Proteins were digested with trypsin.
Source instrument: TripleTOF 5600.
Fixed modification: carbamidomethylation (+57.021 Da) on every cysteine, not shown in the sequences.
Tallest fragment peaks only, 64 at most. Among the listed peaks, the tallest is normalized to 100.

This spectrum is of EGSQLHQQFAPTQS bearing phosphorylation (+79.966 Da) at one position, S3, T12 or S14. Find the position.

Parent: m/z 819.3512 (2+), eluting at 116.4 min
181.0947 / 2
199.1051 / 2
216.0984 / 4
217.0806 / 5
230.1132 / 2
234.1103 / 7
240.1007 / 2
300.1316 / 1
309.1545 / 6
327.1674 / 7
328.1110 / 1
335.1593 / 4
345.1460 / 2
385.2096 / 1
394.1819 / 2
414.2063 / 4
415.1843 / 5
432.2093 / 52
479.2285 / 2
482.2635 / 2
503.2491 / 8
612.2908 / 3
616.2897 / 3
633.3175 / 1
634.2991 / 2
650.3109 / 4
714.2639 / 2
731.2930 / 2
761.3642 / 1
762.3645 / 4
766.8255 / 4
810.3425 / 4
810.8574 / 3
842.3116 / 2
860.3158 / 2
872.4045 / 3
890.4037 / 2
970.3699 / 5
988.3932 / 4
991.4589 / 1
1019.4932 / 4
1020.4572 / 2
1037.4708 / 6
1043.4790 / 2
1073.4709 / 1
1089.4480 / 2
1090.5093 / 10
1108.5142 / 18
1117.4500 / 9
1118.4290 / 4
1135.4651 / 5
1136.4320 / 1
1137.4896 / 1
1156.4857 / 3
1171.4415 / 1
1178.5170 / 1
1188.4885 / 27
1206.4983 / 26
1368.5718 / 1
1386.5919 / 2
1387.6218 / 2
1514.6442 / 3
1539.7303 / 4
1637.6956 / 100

On the basis of y4 at 432.2093, y5 at 503.2491 and b10 at 1206.4983, the site that fits is S3, not T12. Modification at S3 explains y4 at 432.2093, y5 at 503.2491 and b10 at 1206.4983; modification at S14 does not. The modification lies on S3, hence EGS(ph)QLHQQFAPTQS.

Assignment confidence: high
Matched peaks:
  1637.6956 precursor
  432.2093 y4
  1188.4885 b10-H2O
  1206.4983 b10
  1108.5142 b10-H3PO4
  1117.4500 b9-H2O
  503.2491 y5
  327.1674 int PTQ
  234.1103 y2
  309.1545 int PTQ-H2O
  1037.4708 b9-H3PO4
  1135.4651 b9
  415.1843 y4-NH3
  970.3699 b8-H2O
  217.0806 y2-NH3
  766.8255 b13^2+
  1118.4290 b9-NH3
  335.1593 y3
  810.3425 precursor-H2O^2+
  414.2063 y4-H2O
  650.3109 y6
  216.0984 y2-H2O
  762.3645 b7-H3PO4
  988.3932 b8
  1514.6442 b13-H2O
  230.1132 int TQ
  714.2639 b6-H2O
  1043.4790 y9
  634.2991 b6-H3PO4
  890.4037 b8-H3PO4
  1386.5919 b12-H2O
  842.3116 b7-H2O
  394.1819 int HQQ
  860.3158 b7